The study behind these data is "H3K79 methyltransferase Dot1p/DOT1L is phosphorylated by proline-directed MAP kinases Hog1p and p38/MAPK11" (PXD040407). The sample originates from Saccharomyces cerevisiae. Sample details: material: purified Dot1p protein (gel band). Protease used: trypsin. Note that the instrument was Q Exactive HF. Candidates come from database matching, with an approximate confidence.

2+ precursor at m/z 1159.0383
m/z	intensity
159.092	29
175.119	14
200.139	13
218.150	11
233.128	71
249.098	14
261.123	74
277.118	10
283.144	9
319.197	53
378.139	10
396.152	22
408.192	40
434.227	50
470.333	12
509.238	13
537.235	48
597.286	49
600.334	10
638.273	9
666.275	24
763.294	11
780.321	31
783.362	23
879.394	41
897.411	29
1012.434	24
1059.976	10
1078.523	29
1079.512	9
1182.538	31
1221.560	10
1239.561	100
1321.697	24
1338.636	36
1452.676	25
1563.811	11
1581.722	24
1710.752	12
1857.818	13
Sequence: KAPYFEENVGGIDNWYDTAK
Confidence in the match: very strong
Other contenders: none close
Molecular formula: C106H149N25O34
Calculated monoisotopic mass: 2316.0699 Da
Precursor error: -3.4 ppm
Matched intensity: 83%
Backbone bonds with an ion: 15 of 19
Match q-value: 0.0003
From protein: Inactive deaminase YJL070C (YJL070C, P40361)
Measured neutral mass: 2316.062 Da
Order not fixed by the main ion series: K1-A2, P3-Y4, G11-I12, A19-K20
Fragment assignments: imm W 159.09, b2 200.14, y2 218.15, PY-CO internal 233.13, PY internal 261.12, FE internal 277.12, y3 319.20, PYF internal 408.19, y4 434.23, PYFE internal 537.24, y5 597.29, PYFEE internal 666.28, PYFEEN internal 780.32, y6 783.36, y7-H2O 879.39, y7 897.41, y8 1012.43, b9 1078.52, y10 1182.54, y11-H2O 1221.56, y11 1239.56, y12 1338.64, y13 1452.68, y14 1581.72, y15 1710.75, y16 1857.82